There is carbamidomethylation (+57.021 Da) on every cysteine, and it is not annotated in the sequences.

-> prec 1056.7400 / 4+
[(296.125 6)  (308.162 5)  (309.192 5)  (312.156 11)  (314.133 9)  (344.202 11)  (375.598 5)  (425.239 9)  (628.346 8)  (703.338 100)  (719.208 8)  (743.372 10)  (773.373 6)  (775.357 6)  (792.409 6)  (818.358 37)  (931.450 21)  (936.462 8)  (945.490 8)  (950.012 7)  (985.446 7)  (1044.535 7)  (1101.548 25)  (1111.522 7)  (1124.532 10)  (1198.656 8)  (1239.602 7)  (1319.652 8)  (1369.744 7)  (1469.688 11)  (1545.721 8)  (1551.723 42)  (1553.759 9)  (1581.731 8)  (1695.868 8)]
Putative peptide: MDDKDAAAICQPSAGVHIVMPGYYSPESMGLLDPATSDGR selected as M+1 (prob. 0.60)
Interpreted peaks: 296.125 -> int(SPE-H2O), 314.133 -> int(SPE), 344.202 -> int(IVM), 703.338 -> y7, 773.373 -> y15++, 818.358 -> y8, 931.450 -> y9, 1044.535 -> y10, 1101.548 -> y11, 1124.532 -> b22-NH3++, 1319.652 -> y13, 1545.721 -> y15

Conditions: The sample under study is from Homo sapiens. Sample conditions: material: colon mucosa biopsy (sigmoid); clinical group: ulcerative colitis (non-inflamed tissue); method: nanoLC C18, Q Exactive Plus, positive DDA, label-free. The sample was digested using trypsin. The peptide ions were fragmented by HCD.